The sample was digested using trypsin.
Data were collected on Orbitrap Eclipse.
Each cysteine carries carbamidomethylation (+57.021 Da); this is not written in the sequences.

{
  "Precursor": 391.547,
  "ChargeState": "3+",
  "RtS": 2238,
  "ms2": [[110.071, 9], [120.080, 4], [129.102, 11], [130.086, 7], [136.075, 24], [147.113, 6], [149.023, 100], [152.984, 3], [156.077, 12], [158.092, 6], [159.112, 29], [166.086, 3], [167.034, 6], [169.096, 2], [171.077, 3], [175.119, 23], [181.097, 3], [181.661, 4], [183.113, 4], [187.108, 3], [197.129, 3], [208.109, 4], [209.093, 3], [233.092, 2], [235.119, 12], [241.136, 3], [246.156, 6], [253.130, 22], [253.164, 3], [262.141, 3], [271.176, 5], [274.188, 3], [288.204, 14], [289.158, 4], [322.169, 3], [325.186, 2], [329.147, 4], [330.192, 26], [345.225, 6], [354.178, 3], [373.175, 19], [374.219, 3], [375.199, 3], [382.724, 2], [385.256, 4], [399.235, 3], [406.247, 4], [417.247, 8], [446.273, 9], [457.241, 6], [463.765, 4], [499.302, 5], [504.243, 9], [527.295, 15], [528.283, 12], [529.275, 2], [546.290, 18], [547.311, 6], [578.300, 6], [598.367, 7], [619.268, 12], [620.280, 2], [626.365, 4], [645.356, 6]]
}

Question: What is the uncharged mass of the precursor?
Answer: With 1.00728 as the proton mass, (m/z − 1.00728) × 3 = 1171.619 Da.

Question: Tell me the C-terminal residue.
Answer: That is arginine (R).

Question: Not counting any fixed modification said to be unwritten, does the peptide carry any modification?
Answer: None.

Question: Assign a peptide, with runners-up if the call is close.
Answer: AKGEAAVEEIR [very strong, 99%]

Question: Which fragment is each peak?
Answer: 120.080 b3-H2O^2; 158.092 y1-NH3; 175.119 y1; 183.113 b2-NH3; 271.176 y2-NH3; 288.204 y2; 399.235 y3-H2O; 417.247 y3; 457.241 b5; 528.283 b6; 546.290 y4; 645.356 y5
Probable co-eluting peptide: IREAGVTTAVR (3+, m/z 391.56): 274.188 y2; 345.225 y3; 446.273 y4; 527.295 b5; 626.365 b6